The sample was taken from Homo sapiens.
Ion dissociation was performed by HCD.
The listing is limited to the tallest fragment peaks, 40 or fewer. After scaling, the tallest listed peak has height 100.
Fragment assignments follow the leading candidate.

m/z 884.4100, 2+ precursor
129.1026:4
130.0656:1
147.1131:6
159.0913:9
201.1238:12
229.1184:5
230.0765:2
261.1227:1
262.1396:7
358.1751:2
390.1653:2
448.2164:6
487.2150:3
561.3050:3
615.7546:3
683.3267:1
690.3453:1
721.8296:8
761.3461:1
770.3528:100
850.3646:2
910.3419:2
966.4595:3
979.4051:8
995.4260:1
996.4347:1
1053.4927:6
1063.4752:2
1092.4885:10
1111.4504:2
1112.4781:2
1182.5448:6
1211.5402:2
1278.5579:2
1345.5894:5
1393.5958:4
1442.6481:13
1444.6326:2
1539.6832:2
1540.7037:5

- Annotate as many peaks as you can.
  147.1131 [y1], 262.1396 [y2], 448.2164 [y3], 561.3050 [y4], 690.3453 [y5], 966.4595 [y7], 1053.4927 [y8], 1182.5448 [y9], 1345.5894 [y10], 1442.6481 [y11], 721.8296 [y11(2+)], 1539.6832 [y12], 770.3528 [y12(2+)], 229.1184 [b2], 129.1026 [y1-18], 761.3461 [y12-18(2+)], 201.1238 [a2], 261.1227 [int PY], 358.1751 [int PPY], 390.1653 [int PYE], 159.0913 [immonium W]

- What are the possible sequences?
  #1 DLPPYESFEELWDK 99%